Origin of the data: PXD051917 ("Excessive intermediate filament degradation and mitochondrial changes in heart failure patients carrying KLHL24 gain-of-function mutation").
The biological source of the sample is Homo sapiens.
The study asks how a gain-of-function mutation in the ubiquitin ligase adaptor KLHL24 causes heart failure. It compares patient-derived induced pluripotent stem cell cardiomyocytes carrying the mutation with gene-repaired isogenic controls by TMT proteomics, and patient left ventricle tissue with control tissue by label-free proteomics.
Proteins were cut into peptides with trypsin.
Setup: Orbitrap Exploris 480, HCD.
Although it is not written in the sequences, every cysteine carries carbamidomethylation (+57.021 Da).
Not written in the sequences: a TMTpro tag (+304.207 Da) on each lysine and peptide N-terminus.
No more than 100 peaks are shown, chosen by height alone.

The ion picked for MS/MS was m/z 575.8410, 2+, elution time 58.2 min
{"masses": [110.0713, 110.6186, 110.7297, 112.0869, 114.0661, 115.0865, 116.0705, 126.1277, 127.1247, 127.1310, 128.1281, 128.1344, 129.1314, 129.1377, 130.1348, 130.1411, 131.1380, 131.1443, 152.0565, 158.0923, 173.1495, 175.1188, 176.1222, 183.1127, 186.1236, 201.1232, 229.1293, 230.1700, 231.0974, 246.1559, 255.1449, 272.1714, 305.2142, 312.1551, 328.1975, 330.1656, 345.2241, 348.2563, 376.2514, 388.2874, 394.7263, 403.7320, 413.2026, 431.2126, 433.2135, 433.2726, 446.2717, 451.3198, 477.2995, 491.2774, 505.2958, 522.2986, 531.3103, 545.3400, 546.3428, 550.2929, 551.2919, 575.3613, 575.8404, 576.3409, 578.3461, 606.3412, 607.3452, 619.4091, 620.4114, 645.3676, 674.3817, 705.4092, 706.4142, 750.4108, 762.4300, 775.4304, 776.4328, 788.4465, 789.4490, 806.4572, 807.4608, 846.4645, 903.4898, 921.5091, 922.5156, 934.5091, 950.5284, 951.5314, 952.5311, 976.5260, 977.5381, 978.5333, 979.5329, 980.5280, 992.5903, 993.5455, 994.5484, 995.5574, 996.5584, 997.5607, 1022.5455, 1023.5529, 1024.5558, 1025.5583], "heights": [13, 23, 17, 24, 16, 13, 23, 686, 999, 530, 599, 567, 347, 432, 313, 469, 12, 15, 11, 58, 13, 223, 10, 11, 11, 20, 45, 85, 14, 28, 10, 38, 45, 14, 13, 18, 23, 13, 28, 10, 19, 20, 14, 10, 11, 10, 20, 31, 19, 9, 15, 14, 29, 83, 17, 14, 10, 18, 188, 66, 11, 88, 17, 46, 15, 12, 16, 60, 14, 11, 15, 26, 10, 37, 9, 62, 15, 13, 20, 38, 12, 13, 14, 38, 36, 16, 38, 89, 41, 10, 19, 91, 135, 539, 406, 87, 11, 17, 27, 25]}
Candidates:
#1 ATEVTVAR	99%
Modified residues: only the fixed ones
Elemental formula: C43[13C]7H88N12[15N]2O16
Calculated monoisotopic mass: 1149.6678 Da
Share of listed intensity explained: 73%
Backbone bonds with an ion: 7 of 7
Measured neutral mass: 1149.667 Da
Peaks accounted for: R-NH3 immonium (112.0869), reporter (126.1277), reporter (127.1247), reporter (127.1310), reporter (128.1281), reporter (128.1344), reporter (129.1314), reporter (129.1377), reporter (130.1348), reporter (130.1411), reporter (131.1380), reporter (131.1443), y1-NH3 (158.0923), y1 (175.1188), y1 isotope (176.1222), y2-NH3 (229.1293), y2 (246.1559), intact tag (305.2142), int TEV-H2O (312.1551), y3-NH3 (328.1975), int TEV (330.1656), y3 (345.2241), a1 (348.2563), b1 (376.2514), int TEVT (431.2126), y4 (446.2717), b2 (477.2995), y5 (545.3400), y5 isotope (546.3428), precursor++ (575.8404), precursor++ isotope (576.3409), a3 (578.3461), b3 (606.3412), b3 isotope (607.3452), y6 (674.3817), b4 (705.4092), b4 isotope (706.4142), y7 (775.4304), y7 isotope (776.4328), b5-H2O (788.4465), b5-H2O isotope (789.4490), b5 (806.4572), b5 isotope (807.4608)